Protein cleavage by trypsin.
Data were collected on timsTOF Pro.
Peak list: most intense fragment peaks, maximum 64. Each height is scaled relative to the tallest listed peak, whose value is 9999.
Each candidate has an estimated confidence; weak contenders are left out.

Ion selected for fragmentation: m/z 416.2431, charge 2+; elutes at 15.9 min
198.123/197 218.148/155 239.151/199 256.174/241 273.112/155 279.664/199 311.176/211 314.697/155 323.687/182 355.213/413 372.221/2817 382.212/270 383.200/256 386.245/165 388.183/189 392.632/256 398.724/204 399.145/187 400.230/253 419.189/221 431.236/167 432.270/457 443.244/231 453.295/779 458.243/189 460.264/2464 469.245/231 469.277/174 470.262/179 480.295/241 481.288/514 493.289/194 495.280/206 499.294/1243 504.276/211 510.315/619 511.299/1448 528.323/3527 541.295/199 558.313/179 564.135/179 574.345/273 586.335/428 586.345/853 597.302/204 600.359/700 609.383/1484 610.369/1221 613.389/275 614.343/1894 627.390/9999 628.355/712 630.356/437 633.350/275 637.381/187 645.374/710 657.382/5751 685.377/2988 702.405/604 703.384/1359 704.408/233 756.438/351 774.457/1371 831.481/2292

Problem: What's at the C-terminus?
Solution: Lysine [K].

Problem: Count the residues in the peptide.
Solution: It contains 8 residues.

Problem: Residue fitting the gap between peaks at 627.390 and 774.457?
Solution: The spacing comes out at 147.067. That corresponds to phenylalanine (F), residue mass 147.068.

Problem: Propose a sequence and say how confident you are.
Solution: GFVRPGAK
Probability correct: 0.99

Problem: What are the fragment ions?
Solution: 218.148: y2 +AK, 372.221: y4 +PG, 528.323: y5 +R, 627.390: y6 +V, 774.457: y7 +F, 460.264: b4, 614.343: b6 +PG, 685.377: b7 +A, 511.299: y5-NH3, 610.369: y6-NH3, 443.244: b4-NH3, 432.270: a4, 586.345: a6, 657.382: a7, 831.481: prec, 256.174: internal VR

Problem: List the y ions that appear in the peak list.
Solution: y2, y4, y5, y6 and y7.

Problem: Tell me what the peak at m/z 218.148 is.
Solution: The annotation at m/z 218.148 is y2, which stands for the last 2 residues (AK), charge 1+.